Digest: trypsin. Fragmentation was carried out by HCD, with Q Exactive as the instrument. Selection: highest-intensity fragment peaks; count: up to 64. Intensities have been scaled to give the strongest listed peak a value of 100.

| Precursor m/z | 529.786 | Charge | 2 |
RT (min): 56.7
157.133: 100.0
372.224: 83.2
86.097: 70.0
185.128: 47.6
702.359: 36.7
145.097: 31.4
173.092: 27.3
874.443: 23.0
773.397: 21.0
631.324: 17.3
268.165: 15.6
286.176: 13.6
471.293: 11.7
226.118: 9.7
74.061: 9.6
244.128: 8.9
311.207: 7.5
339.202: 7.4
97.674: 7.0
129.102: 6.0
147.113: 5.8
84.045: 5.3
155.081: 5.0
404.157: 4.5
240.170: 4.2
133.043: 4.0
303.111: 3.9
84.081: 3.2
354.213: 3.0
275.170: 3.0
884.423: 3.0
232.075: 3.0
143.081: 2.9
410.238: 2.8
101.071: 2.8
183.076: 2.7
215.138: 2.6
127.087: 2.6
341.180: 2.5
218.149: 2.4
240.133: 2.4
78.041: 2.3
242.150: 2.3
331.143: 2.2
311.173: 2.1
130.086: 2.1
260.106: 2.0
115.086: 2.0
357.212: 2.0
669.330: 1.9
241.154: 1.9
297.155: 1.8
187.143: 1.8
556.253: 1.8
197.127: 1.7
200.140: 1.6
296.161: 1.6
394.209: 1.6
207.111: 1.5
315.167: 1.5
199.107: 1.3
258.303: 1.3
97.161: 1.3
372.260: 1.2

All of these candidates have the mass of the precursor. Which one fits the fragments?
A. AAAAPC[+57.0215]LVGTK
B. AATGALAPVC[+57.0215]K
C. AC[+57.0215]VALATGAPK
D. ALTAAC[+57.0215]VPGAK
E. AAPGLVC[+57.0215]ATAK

D, i.e. ALTAAC[+57.0215]VPGAK. Matched b and y ions stand at 2 for A, 3 for B, 4 for C, 12 for D and 7 for E.

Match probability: 99%
Fragment assignments:
* 74.061 = imm(T)
* 84.081 = imm(K-NH3)
* 86.097 = imm(L/I)
* 115.086 = internal-AA-CO
* 127.087 = internal-PG-CO
* 129.102 = y1-H2O
* 130.086 = y1-NH3
* 133.043 = imm(C(cam))
* 143.081 = internal-AA
* 145.097 = internal-TA-CO
* 147.113 = y1
* 155.081 = internal-PG
* 157.133 = a2
* 173.092 = internal-TA
* 185.128 = b2
* 187.143 = internal-LT-CO
* 197.127 = internal-VP
* 200.140 = y2-H2O
* 215.138 = internal-LT
* 218.149 = y2
* 226.118 = internal-PGA
* 232.075 = internal-AC[+57.0215]
* 244.128 = internal-TAA
* 260.106 = internal-C[+57.0215]V
* 268.165 = b3-H2O
* 275.170 = y3
* 286.176 = b3
* 303.111 = internal-AAC[+57.0215]
* 331.143 = internal-AC[+57.0215]V
* 339.202 = b4-H2O
* 354.213 = y4-H2O
* 357.212 = b4
* 372.224 = y4
* 404.157 = internal-TAAC[+57.0215]
* 410.238 = b5-H2O
* 471.293 = y5
* 631.324 = y6
* 702.359 = y7
* 773.397 = y8
* 874.443 = y9